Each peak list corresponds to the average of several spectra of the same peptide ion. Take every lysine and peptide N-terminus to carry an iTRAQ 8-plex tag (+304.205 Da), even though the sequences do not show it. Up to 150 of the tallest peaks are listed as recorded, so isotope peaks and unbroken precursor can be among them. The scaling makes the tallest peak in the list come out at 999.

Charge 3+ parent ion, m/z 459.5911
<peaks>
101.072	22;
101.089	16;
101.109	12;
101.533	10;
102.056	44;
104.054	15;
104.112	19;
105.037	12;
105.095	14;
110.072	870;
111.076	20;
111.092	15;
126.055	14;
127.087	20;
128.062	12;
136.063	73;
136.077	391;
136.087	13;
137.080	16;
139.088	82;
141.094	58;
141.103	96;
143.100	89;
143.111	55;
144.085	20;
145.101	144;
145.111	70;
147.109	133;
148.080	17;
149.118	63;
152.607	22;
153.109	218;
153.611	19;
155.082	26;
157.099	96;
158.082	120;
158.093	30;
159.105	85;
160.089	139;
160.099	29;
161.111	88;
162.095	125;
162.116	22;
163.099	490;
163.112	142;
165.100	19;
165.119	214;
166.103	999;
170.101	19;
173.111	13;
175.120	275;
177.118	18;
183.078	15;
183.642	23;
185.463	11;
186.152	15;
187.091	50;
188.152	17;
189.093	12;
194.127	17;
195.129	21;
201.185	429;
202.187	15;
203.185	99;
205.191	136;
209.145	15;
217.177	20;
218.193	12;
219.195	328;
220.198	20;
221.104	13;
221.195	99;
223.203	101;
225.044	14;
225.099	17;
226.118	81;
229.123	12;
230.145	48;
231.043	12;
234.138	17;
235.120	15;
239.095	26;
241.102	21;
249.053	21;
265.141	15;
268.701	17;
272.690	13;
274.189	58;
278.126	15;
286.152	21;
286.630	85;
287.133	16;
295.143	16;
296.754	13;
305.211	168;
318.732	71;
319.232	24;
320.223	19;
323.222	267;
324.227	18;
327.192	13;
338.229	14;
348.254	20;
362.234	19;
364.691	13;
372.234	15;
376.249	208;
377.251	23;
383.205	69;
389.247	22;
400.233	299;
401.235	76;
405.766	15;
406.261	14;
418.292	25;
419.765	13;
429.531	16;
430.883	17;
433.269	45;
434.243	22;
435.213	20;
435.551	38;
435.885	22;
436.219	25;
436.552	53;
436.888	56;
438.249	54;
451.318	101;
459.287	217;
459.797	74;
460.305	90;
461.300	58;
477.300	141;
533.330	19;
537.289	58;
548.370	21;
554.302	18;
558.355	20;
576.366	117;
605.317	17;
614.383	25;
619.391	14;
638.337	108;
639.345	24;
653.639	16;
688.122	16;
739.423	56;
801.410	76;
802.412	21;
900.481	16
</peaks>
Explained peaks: 175.120 (y1), 400.233 (y3), 537.289 (y4), 638.337 (y5), 801.410 (y6), 900.481 (y7), 376.249 (b1), 477.300 (b2), 576.366 (b3), 739.423 (b4), 158.093 (y1-NH3), 286.152 (y2-NH3), 383.205 (y3-NH3), 558.355 (b3-H2O), 348.254 (a1), 548.370 (a3), 101.072 (imm. Q), 110.072 (imm. H), 136.077 (imm. Y), 305.211 (intact tag), 111.076 (imm. H isotope), 137.080 (imm. Y isotope), 377.251 (b1 isotope), 401.235 (y3 isotope), 639.345 (y5 isotope), 802.412 (y6 isotope)
Match: ATVYTHPQR
Probability: 0.99
Formula: C54[13C]7H97N18[15N]O17
Share of listed intensity explained: 29%
Backbone bonds with an ion: 7 of 8

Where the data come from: Organism of origin: Escherichia coli. Fragmentation mode: HCD.